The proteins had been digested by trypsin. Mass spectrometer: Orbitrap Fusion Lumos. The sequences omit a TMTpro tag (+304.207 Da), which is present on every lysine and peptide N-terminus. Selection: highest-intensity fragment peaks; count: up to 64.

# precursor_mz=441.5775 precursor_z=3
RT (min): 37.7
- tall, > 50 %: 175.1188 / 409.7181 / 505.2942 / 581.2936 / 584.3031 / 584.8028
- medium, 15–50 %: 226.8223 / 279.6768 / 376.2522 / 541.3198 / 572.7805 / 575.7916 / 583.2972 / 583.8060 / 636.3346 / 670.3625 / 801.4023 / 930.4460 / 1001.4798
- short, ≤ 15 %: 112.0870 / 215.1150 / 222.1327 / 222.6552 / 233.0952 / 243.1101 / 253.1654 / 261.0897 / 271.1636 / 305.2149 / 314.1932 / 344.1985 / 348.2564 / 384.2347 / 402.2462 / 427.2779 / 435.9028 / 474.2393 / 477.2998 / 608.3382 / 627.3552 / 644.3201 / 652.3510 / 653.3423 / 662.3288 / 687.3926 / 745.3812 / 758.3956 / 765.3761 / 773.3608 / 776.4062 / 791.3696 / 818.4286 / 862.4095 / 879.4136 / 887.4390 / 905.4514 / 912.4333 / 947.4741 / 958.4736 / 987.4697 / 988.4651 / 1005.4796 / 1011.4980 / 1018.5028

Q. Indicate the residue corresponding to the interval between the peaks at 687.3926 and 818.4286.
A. The gap equals 131.0360 and corresponds to methionine (M), which has a residue mass of 131.0405.

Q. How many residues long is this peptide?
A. The peptide is 8 residues long.

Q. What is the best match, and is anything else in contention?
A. AEMENLRR (99%)

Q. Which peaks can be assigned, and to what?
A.
505.2942 → b2
409.7181 → y6++
175.1188 → y1
930.4460 → y7-NH3
670.3625 → y5-NH3
801.4023 → y6-NH3
376.2522 → b1
541.3198 → y4-NH3
279.6768 → y4++
636.3346 → b3
427.2779 → y3-NH3
947.4741 → y7
112.0870 → imm(R-NH3)
477.2998 → a2
765.3761 → b4
314.1932 → y2-NH3
687.3926 → y5
818.4286 → y6
305.2149 → cleaved tag
474.2393 → y7++
348.2564 → a1
435.9028 → prec-NH3+++
271.1636 → y4-NH3++
384.2347 → internal-NLR
233.0952 → internal-EM-CO
261.0897 → internal-EM
879.4136 → b5
222.6552 → y3++
608.3382 → a3
344.1985 → y5++